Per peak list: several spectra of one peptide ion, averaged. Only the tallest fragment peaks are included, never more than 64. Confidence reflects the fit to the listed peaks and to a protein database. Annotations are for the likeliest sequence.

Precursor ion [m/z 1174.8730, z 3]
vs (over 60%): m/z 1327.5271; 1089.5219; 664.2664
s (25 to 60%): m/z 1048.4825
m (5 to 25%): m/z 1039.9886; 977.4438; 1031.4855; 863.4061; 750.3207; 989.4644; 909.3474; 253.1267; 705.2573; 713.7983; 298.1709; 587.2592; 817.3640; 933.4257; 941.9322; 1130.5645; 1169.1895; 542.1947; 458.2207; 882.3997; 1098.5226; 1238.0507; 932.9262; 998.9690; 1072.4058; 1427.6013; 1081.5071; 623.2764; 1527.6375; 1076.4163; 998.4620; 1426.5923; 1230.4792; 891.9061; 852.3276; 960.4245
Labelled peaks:
ion	m/z
y2	253.1267
TVP internal	298.1709
b4	458.2207
y4	542.1947
b5	587.2592
PGTYGF internal	623.2764
y11 2+	664.2664
y5	705.2573
y12 2+	713.7983
b6	750.3207
y6	852.3276
b7	863.4061
y7	909.3474
b8-NH3	960.4245
b8	977.4438
b9	1048.4825
y8	1072.4058
precursor-NH3 3+	1169.1895
y10	1230.4792
y22 2+	1238.0507
y11	1327.5271
y12	1426.5923
y12 13C	1427.6013
y13	1527.6375
Top hit: ISQEEYLNAPGETYSVTLTVPGTYGFYC(+57.02)EPH - 0.99
Modifications: carbamidomethylation on C28 | Elemental formula: C159H228N36O53S | Explained intensity: 64%

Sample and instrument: Origin (species): Zea mays. The technique used to fragment the peptides was CID.